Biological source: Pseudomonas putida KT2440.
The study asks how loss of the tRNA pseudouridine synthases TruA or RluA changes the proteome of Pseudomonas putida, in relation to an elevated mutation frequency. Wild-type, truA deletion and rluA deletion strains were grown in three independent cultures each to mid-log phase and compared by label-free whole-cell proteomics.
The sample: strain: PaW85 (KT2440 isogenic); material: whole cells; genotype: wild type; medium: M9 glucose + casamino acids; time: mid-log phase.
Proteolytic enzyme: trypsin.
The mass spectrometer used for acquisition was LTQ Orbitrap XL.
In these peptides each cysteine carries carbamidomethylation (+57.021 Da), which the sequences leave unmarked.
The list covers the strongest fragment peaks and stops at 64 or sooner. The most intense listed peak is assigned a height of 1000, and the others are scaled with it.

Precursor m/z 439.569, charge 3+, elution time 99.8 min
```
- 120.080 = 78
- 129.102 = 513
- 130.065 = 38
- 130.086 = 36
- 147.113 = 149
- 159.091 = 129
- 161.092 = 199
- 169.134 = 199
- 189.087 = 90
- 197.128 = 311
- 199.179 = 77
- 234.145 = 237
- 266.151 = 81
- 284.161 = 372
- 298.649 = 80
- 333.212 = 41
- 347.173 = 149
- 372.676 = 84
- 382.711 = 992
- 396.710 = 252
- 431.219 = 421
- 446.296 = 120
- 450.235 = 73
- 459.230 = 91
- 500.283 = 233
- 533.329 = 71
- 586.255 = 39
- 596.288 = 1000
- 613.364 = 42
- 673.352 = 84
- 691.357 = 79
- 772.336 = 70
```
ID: GQRDEWVIVSK
How sure: 90%
Chemical formula: C58H93N17O18 | Explained intensity: 21% | From protein: D-arabinose 1-dehydrogenase (PP_4932, Q88D95) | Location: 84-94 | Taxon: Pseudomonas putida | Stretches of unproven order: G1-E5
Identified fragments: 129.10 y1-H2O; 130.09 y1-NH3; 147.11 y1; 159.09 immonium W; 234.15 y2; 333.21 y3; 446.30 y4; 586.26 b5; 772.34 b6